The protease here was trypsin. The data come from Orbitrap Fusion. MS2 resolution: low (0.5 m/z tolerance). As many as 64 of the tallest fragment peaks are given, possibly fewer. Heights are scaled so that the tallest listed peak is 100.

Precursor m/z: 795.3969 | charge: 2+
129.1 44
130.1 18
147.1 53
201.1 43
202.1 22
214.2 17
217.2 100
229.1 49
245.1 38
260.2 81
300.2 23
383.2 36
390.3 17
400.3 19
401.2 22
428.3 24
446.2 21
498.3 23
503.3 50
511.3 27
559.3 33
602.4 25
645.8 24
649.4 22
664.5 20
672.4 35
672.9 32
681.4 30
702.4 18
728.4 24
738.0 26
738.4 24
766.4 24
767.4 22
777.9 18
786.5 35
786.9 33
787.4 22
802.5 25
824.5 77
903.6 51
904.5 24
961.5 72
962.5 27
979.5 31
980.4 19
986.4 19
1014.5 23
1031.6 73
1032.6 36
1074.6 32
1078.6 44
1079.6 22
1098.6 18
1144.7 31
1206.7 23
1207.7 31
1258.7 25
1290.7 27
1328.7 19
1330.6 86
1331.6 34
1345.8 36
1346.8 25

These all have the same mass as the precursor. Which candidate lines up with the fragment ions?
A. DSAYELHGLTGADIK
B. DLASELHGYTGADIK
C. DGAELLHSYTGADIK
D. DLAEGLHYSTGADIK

DLASELHGYTGADIK, choice B.

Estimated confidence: confident
Peak identities: y1-H2O 129.1, y1 147.1, a2 201.1, b2 229.1, y2 260.2, b3 300.2, y4-H2O 428.3, y4 446.2, b5-H2O 498.3, y5 503.3, y11^2 602.4, y12^2 645.8, y13^2 681.4, y14^2 738.0, b7 766.4, y7 767.4, prec-H2O^2 786.5, y8 824.5, y9 961.5, y9 M+1 962.5, b9 986.4, y10 1074.6, b11 1144.7, y12 1290.7, b13 1330.6, b13 M+1 1331.6